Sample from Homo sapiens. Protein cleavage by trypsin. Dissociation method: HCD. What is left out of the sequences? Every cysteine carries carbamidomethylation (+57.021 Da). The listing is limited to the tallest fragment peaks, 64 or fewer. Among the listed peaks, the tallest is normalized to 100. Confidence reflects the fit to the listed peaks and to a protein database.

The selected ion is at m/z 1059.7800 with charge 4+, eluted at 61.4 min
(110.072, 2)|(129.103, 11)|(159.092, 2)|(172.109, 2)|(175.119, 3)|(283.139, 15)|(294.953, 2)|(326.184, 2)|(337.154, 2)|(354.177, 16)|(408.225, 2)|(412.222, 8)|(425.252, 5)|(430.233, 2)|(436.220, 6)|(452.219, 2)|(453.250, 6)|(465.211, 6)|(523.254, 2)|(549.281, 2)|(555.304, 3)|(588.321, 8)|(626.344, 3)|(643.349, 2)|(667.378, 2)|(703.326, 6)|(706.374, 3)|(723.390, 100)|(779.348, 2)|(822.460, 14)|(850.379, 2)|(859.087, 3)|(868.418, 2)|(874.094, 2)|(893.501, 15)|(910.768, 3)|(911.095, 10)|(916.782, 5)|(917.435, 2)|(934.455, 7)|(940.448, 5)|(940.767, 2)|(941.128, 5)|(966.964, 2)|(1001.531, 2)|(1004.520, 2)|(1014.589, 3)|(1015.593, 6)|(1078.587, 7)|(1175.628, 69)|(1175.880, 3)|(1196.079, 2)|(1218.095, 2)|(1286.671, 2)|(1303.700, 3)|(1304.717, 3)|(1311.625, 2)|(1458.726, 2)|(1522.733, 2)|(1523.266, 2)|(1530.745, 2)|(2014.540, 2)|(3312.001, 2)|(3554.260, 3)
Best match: ETKAEEELDAEVLEVFHPTHEWQALQPGQAVPAGSHVR picked at isotope +1
Confidence: 0.90
Other candidates: none in contention
Modified residues: none | Formula: C187H284N52O61 | Share of listed intensity explained: 69% | Protein: Nucleotide exchange factor SIL1 (SIL1, Q9H173) | Order not fixed by the main ion series: E1-A4, E5-W22, G28-Q29, G34-V37
Assigned peaks: 110.072: imm(H) | 159.092: imm(W) | 175.119: y1 | 354.177: internal PGQA | 412.222: b4-H2O | 430.233: b4 | 453.250: internal PGQAV | 465.211: internal PTHE | 549.281: internal PAGSHV | 555.304: y5 | 588.321: y12(2+) | 626.344: y6 | 643.349: y13-H2O(2+) | 706.374: y7-NH3 | 723.390: y7 | 779.348: internal PTHEWQ | 822.460: y8 | 874.094: b22(3+) | 893.501: y9 | 916.782: b23(3+) | 940.448: b24(3+) | 1004.520: y10-NH3 | 1078.587: y11 | 1175.628: y12 | 1286.671: y13-NH3 | 1303.700: y13 | 1530.745: b26(2+)